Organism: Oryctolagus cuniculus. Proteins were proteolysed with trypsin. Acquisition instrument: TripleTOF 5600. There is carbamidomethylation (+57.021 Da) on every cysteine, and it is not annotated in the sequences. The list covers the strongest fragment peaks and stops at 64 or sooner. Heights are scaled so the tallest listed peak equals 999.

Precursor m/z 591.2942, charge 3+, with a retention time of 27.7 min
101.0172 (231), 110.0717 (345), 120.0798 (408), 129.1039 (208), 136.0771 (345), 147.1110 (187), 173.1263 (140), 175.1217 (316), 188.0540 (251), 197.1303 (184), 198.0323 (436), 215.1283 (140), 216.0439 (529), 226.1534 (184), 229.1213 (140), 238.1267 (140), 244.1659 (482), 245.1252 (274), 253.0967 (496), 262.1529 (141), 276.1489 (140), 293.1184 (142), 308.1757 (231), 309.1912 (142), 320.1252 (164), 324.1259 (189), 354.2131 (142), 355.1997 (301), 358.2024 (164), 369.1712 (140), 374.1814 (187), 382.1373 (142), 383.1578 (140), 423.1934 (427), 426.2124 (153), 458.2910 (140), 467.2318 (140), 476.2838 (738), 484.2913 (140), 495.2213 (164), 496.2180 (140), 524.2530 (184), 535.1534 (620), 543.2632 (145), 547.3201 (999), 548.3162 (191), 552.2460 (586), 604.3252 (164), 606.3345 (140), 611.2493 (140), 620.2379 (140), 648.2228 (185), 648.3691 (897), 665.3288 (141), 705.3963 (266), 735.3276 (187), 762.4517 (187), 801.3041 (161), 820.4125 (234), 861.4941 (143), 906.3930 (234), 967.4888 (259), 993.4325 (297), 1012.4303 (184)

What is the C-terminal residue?
That is arginine (R).

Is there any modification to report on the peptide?
No, none to report.

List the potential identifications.
VAHDEIDSGSLTATISR
Confidence: 90%

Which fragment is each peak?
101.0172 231 ?
110.0717 345 immonium H
120.0798 408 ?
129.1039 208 ?
136.0771 345 ?
147.1110 187 ?
173.1263 140 ?
175.1217 316 y1
188.0540 251 ?
197.1303 184 ?
198.0323 436 ?
215.1283 140 ?
216.0439 529 ?
226.1534 184 ?
229.1213 140 ?
238.1267 140 ?
244.1659 482 ?
245.1252 274 y2-NH3
253.0967 496 ?
262.1529 141 y2
276.1489 140 ?
293.1184 142 ?
308.1757 231 b3
309.1912 142 ?
320.1252 164 ?
324.1259 189 ?
354.2131 142 ?
355.1997 301 ?
358.2024 164 y3-NH3
369.1712 140 ?
374.1814 187 ?
382.1373 142 int HDE
383.1578 140 ?
423.1934 427 b4
426.2124 153 ?
458.2910 140 ?
467.2318 140 ?
476.2838 738 y4
484.2913 140 ?
495.2213 164 int HDEI
496.2180 140 ?
524.2530 184 a5
535.1534 620 ?
543.2632 145 ?
547.3201 999 y5
548.3162 191 ?
552.2460 586 b5
604.3252 164 ?
606.3345 140 ?
611.2493 140 ?
620.2379 140 ?
648.2228 185 ?
648.3691 897 y6
665.3288 141 b6
705.3963 266 ?
735.3276 187 ?
762.4517 187 ?
801.3041 161 ?
820.4125 234 ?
861.4941 143 ?
906.3930 234 b9-H2O
967.4888 259 ?
993.4325 297 b10-H2O
1012.4303 184 ?

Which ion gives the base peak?
The identity of the m/z 547.3201 peak is y5: the last 5 residues (ATISR), charge 1+.

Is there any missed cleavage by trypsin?
No site was missed.

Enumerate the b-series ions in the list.
b3, b4, b5 and b6.

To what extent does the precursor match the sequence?
The calculated m/z comes out at 591.2989, for an error of -7.9 ppm.